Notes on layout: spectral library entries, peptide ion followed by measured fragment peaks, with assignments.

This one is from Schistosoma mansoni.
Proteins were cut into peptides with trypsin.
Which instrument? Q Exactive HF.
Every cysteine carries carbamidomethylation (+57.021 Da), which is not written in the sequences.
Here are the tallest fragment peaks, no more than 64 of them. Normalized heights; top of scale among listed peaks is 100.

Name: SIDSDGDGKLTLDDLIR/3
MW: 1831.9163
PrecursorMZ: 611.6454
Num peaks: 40
129.10 22
136.08 13
143.12 4
147.06 4
147.11 5
157.75 3
173.13 97 a2
175.12 20 y1
186.12 6 int. GK
190.63 4
201.12 18 b2
215.14 5 int. LT
238.21 3
316.42 4
319.01 4
355.07 5
393.47 5
393.51 5
394.91 8
394.95 29
394.98 11
401.29 19 y3
516.31 13 y4
591.77 5
629.35 5
631.34 7 y5
711.13 13
730.61 6
744.42 15 y6
845.47 55 y7
859.45 11
958.55 80 y8
1041.51 8
1140.58 7
1205.47 9
1221.63 8
1300.21 9
1579.80 100
1580.02 16
1735.92 11
Probability: 99%

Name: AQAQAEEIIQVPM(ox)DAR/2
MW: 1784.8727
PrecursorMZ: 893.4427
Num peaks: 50
128.11 6
129.10 7
141.97 3
166.05 3
170.57 6
175.12 6 y1
183.08 15 b2-17
192.40 4
200.10 24 b2
200.18 4
203.27 3
246.16 33 y2
260.09 4
271.14 16 b3
304.93 4
309.23 4
311.13 7
339.96 5
366.02 4
393.71 6
397.71 10
397.75 34
397.77 6
399.20 6 b4
415.70 5
438.62 5
438.66 5
513.24 6
529.23 6
541.27 40 y5-64
545.14 6
605.27 46 y5
640.34 9 y6-64
768.40 12 y7-64
827.05 10
832.40 14 y7
881.49 27 y8-64
945.48 12 y8
994.57 23 y9-64
1090.09 9
1123.61 16 y10-64
1214.14 9
1252.49 7
1252.65 40 y11-64
1323.69 20 y12-64
1366.66 10
1387.70 15
1447.06 11
1590.98 100
1591.19 20
Probability: 99%

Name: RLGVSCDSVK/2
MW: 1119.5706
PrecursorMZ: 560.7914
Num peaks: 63
78.51 2
79.85 3
84.08 42 imm K-17
86.10 22 imm L/I
88.97 4
99.74 4
101.07 3
120.08 2
128.11 2
129.10 35 y1-18
130.09 37 y1-17
130.20 2
143.08 3
147.07 3
147.11 44 y1
159.09 5
161.09 5
165.23 3
170.56 2
171.08 4
175.12 4
180.29 3
187.14 4
189.09 3
238.23 2
246.18 8 y2
257.16 3 b5^2+
272.17 3
288.20 3
288.25 4
333.21 8 y3
347.73 3
355.86 3
393.48 4
393.51 4
398.29 5 a4
400.27 66
401.56 10
401.59 5
401.71 5
426.28 21 b4
437.95 4
513.31 7 b5
525.06 4
529.46 5
580.18 4
582.33 4
645.34 5
673.35 4 b6
716.39 5
771.34 5 b7-17
788.37 100 b7
796.25 6
827.85 5
828.81 7
830.41 7
851.39 5 y8
857.39 52 b8-18
875.40 83 b8
899.01 6
946.48 86 a9
974.47 35 b9
1120.57 48 prec
Probability: 99%